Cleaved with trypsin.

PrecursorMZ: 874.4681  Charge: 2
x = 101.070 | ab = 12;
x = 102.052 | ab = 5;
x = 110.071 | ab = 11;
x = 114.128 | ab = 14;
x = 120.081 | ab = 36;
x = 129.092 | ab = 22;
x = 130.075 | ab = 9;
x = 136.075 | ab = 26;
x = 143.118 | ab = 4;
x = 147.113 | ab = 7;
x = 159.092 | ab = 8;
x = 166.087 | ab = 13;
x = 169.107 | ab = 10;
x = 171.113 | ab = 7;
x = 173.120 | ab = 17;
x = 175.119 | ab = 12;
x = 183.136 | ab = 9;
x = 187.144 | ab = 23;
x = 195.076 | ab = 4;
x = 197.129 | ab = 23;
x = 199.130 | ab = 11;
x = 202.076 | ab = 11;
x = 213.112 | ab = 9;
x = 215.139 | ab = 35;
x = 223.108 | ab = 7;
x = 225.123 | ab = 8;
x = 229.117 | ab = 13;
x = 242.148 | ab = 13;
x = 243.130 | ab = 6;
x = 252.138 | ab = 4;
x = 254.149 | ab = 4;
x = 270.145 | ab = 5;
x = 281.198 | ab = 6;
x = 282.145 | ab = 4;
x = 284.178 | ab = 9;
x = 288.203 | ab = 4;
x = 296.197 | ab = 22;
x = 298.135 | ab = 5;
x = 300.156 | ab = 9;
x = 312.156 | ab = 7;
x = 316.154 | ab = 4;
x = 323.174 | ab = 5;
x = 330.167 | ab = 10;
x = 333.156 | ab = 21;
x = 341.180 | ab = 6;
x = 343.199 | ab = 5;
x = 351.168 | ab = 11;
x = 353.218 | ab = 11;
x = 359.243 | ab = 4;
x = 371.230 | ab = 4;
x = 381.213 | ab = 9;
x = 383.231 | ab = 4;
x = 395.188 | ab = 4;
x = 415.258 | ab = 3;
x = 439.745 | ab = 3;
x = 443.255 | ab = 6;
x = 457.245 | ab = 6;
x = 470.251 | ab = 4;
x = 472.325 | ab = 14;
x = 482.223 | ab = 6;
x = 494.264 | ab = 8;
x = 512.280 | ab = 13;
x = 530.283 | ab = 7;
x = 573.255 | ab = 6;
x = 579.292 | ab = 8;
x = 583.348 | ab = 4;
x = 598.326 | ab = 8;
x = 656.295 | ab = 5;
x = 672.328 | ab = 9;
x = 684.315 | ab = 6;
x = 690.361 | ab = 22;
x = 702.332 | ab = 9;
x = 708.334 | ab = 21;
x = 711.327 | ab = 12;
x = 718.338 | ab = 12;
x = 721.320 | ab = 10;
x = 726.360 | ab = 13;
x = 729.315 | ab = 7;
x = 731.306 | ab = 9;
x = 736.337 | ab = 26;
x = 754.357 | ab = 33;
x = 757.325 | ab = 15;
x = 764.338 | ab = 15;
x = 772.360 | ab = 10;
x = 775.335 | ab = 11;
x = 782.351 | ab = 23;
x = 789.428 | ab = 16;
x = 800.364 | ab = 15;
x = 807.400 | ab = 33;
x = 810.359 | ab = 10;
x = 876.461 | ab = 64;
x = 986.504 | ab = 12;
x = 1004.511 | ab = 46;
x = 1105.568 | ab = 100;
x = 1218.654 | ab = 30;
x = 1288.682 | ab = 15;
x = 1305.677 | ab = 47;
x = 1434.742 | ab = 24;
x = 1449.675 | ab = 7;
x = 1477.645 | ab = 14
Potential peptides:
1. ITVESLTQSVCDLALR, 0.99
PTMs: none; Theoretical neutral mass: 1746.9186 Da; Precursor error: +1.8 ppm; Cleavages seen: 11 of 15; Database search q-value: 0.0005; Observed mass: 1746.922 Da; Stretches of unproven order: I1-T2, V3-E4, T7-Q8, C11-D12
Ions assigned: 101.07 (Imm-Q), 175.12 (y1+), 187.14 (a2+), 197.13 (b2-H2O+), 215.14 (b2+), 288.20 (y2+), 296.20 (b3-H2O+), 300.16 (int DLA), 312.16 (int TVE-H2O), 330.17 (int TVE), 343.20 (int LTQ), 359.24 (y3+), 415.26 (a4+), 443.26 (b4+), 472.33 (y4+), 530.28 (b5+), 690.36 (y6+), 789.43 (y7+), 876.46 (y8+), 986.50 (y9-H2O+), 1105.57 (y10+), 1218.65 (y11+), 1305.68 (y12+)